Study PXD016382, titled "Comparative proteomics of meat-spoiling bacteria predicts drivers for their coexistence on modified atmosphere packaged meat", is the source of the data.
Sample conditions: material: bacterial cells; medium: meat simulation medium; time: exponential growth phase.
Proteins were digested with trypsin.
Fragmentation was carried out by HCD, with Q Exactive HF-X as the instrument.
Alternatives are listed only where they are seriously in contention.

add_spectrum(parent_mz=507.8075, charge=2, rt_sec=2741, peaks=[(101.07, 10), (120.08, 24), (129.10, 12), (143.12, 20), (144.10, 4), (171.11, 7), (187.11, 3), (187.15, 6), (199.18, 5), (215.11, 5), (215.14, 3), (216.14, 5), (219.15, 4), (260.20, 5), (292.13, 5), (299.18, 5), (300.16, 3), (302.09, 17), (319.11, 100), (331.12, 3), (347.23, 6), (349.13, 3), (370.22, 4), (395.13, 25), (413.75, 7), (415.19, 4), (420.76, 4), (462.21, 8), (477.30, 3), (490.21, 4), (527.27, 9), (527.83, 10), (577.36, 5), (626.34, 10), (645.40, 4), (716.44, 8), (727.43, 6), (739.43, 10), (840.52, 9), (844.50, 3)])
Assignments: 260.20 (y2 +KL) | 347.23 (y3 +S) | 645.40 (y6 +ANI) | 716.44 (y7 +A) | 844.50 (y8 +Q) | 171.11 (b2 +GL) | 299.18 (b3 +Q) | 370.22 (b4 +A) | 413.75 (y8-18^2) | 143.12 (a2) | 101.07 (Q immonium)
Top hit: GLQAANISKL
ID confidence: very high, 99%
Lower-ranked matches: none close
Modified residues: none
Chemical formula: C44H79N13O14
Monoisotopic mass: 1013.5869 Da
Precursor mass error: +13.3 ppm
Matched intensity: 20%
Bond coverage: 5 of 9
Protein match: Cold-shock protein (KII88_07250, A0AB35G037)
Protein's organism: Leuconostoc gelidum